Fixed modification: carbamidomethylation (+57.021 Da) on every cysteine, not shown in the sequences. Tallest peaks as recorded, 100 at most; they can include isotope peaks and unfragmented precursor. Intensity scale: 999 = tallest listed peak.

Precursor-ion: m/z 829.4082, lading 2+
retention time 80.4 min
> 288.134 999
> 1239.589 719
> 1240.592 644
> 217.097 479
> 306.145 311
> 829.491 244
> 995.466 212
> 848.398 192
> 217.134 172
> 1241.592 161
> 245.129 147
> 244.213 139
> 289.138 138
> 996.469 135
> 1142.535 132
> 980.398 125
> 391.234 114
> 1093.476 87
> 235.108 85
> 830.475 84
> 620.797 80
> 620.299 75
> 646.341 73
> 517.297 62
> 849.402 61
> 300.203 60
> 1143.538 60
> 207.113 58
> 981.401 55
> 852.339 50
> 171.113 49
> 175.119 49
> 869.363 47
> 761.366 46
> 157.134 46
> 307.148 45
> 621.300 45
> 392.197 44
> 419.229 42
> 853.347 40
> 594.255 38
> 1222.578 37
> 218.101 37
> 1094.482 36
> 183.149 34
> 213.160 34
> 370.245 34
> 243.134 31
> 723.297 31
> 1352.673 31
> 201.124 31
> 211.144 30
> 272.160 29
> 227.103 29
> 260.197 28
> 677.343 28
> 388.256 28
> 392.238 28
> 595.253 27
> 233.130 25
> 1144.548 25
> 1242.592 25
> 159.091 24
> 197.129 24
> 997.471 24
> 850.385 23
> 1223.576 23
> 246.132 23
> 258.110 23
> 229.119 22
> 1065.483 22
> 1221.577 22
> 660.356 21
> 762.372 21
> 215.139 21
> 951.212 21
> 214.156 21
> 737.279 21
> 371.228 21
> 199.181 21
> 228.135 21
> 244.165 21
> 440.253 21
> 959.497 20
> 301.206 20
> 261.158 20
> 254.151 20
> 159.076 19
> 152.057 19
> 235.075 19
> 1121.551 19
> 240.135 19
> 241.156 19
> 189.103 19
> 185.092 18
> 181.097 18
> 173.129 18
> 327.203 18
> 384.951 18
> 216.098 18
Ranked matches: {"FSALPFFSDEEQIK": "99%"}
Modifications: none; Elemental formula: C78H112N16O24; Bonds covered: 11 of 13; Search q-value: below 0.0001
Explained peaks:
ion	m/z
b3-H2O	288.134
y10	1239.589
y10 iso1	1240.592
b2-H2O	217.097
b3	306.145
y8	995.466
y7	848.398
int PF-CO	217.134
y10 iso2	1241.592
int PF	245.129
b3-H2O iso1	289.138
y8 iso1	996.469
y9	1142.535
a4	391.234
b2	235.108
y10++ iso1	620.797
y10++	620.299
y5	646.341
y4	517.297
y7 iso1	849.402
y9 iso1	1143.538
a2	207.113
y6	761.366
b3 iso1	307.148
y10++ iso2	621.300
int PFF	392.197
b4	419.229
int PFFSD	594.255
b2-H2O iso1	218.101
int LP-CO	183.149
y3-H2O	370.245
int PFFSDE	723.297
y11	1352.673
int LP	211.144
int SAL	272.160
y2	260.197
y3	388.256
a4 iso1	392.238
int PFFSD iso1	595.253
y9 iso2	1144.548
y10 iso3	1242.592
y8 iso2	997.471
int PF iso1	246.132
int EQ	258.110
y10-H2O	1221.577
y6 iso1	762.372
y3-NH3	371.228
int SAL-H2O	254.151
int SA	159.076

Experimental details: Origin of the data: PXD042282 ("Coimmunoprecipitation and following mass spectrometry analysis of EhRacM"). The sample analysed here came from Entamoeba histolytica HM-1:IMSS. Experimental condition: strain: HM-1:IMSS; material: trophozoites; genotype: HA-EhRacM overexpression; treatment: DSP crosslinking; medium: BIS medium; extract: anti-HA co-immunoprecipitation eluate. Cleaved with trypsin. The mass spectrometer was Orbitrap Fusion Lumos.